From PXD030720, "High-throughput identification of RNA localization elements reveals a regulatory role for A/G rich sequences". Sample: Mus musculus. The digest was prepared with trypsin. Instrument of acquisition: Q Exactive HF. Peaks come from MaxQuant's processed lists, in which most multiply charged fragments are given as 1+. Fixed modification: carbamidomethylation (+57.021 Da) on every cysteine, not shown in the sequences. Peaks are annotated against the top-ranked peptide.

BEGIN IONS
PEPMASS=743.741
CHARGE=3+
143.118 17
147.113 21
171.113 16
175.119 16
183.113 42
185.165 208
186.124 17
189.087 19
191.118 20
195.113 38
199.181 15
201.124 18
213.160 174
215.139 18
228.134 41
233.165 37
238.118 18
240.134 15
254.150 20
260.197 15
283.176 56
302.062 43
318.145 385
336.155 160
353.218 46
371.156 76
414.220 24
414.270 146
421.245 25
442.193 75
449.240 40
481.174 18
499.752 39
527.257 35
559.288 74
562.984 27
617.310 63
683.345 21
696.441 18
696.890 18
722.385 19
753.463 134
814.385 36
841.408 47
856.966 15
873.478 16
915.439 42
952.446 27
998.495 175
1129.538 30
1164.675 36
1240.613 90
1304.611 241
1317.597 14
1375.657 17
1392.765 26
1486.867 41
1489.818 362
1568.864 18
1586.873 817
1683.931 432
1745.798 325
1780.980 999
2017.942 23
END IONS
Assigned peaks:
ion	m/z
GL-CO internal	143.118
y1	147.113
GL internal	171.113
GK internal	186.124
b2	189.087
PP internal	195.113
GLG internal	228.134
y2	260.197
PGK internal	283.176
b3-H2O	318.145
b3	336.155
y4	414.270
a4	421.245
b4	449.240
PPPPPM internal	617.310
y7	696.441
y15++	696.890
b7-H2O	722.385
y8	753.463
y13	1164.675
y15	1392.765
y16	1489.818
y17-H2O	1568.864
y17	1586.873
y18	1683.931
y19	1780.980
Peptide call: TSFLPPPPPMPGSGLGPGKPGLK, 99%
PTMs: none
Elemental formula: C104H165N25O27S
Calculated mass: 2228.2027 Da
Matched intensity: 64%
Bonds covered: 13 of 22
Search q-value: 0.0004
Neutral mass: 2228.201 Da
Cleavage: one end was not made by the enzyme
Order not fixed by the main ion series: T1-S2, P9-M10, P11-L15, P17-K19, P20-G21